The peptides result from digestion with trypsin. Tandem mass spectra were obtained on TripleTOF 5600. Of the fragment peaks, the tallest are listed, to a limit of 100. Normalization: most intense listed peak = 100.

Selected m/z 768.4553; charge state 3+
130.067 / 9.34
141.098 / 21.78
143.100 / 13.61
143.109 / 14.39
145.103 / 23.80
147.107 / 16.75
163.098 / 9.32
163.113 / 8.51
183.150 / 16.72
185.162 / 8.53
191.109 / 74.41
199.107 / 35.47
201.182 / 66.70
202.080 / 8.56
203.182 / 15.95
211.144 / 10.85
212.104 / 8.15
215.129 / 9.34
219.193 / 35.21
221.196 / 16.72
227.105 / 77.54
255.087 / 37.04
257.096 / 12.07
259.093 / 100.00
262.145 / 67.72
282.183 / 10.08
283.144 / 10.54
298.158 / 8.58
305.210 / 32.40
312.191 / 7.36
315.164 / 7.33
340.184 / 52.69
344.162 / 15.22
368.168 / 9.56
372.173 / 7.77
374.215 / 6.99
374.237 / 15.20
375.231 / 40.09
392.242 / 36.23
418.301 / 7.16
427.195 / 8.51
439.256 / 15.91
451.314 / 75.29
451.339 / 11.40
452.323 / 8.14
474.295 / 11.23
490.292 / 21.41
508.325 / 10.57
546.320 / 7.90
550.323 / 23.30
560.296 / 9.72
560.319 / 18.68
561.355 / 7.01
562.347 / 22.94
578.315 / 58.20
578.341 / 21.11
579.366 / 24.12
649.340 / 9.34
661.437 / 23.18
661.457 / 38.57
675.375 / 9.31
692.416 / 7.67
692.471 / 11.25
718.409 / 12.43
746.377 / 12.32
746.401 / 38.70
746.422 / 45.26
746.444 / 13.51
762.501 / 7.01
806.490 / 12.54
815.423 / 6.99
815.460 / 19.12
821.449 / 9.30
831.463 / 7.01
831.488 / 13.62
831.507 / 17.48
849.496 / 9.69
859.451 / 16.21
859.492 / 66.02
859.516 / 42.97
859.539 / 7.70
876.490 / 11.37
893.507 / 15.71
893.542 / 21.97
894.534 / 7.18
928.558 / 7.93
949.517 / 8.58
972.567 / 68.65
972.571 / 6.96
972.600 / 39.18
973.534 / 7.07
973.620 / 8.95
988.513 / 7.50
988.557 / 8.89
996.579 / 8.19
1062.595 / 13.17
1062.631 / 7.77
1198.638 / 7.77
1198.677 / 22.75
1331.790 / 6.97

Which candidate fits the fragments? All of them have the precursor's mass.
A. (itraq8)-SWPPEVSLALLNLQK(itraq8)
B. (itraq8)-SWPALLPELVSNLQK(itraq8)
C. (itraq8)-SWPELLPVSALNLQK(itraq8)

The answer is B, (itraq8)-SWPALLPELVSNLQK(itraq8). Matched b and y ions per candidate: 7 for A, 13 for B and 7 for C.

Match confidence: 99%
Peaks accounted for: 451.314 y1; 579.366 y2; 692.471 y3; 806.490 y4; 893.542 y5; 1331.790 y9; 392.242 b1; 578.315 b2; 675.375 b3; 746.422 b4; 859.492 b5; 972.571 b6; 1198.677 b8; 562.347 y2-NH3; 876.490 y5-NH3; 560.319 b2-H2O; 550.323 a2; 315.164 internal SNL; 340.184 internal LPE; 305.210 tag ion